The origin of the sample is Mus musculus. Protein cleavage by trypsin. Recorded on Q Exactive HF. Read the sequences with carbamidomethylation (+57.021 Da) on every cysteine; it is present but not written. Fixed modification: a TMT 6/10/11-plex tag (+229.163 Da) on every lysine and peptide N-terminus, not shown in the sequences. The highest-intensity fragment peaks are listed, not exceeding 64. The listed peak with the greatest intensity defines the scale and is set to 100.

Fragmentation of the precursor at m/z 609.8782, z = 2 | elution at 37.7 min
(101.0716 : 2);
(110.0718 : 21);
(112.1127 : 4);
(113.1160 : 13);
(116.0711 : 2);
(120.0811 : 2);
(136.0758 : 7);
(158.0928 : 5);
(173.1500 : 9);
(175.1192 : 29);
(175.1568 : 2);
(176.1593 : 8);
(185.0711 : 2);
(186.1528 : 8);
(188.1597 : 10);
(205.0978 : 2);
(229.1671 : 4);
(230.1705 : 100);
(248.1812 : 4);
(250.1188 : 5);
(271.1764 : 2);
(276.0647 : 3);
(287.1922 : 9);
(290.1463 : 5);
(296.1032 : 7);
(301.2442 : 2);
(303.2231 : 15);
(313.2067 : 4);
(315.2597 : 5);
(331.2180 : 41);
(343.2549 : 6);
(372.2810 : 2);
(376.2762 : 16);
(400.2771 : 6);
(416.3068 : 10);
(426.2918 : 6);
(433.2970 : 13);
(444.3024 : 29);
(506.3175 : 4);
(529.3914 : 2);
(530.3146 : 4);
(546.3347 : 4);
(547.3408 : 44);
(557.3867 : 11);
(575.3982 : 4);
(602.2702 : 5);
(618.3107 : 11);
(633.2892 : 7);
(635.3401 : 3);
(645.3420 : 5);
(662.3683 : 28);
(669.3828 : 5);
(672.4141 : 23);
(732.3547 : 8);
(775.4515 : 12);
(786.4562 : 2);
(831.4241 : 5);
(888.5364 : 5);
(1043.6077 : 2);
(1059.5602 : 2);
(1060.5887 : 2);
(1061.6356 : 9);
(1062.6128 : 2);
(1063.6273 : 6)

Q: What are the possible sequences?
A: TILN(deam)NGK, probability 99%

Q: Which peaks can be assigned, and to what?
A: 376.2762 [y1]; 433.2970 [y2]; 547.3408 [y3]; 662.3683 [y4]; 775.4515 [y5]; 888.5364 [y6]; 331.2180 [b1]; 444.3024 [b2]; 557.3867 [b3]; 672.4141 [b4]; 786.4562 [b5]; 530.3146 [y3-NH3]; 645.3420 [y4-NH3]; 426.2918 [b2-H2O]; 303.2231 [a1]; 416.3068 [a2]; 529.3914 [a3]; 230.1705 [whole tag]

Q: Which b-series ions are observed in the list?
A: b1, b2, b3, b4 and b5.

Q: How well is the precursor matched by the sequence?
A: The error is +2.7 ppm, given a calculated m/z of 609.8765.

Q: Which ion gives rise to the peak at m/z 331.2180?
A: That peak, m/z 331.2180, is b1: the first residue (T), charge 1+.

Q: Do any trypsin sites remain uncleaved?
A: No, none.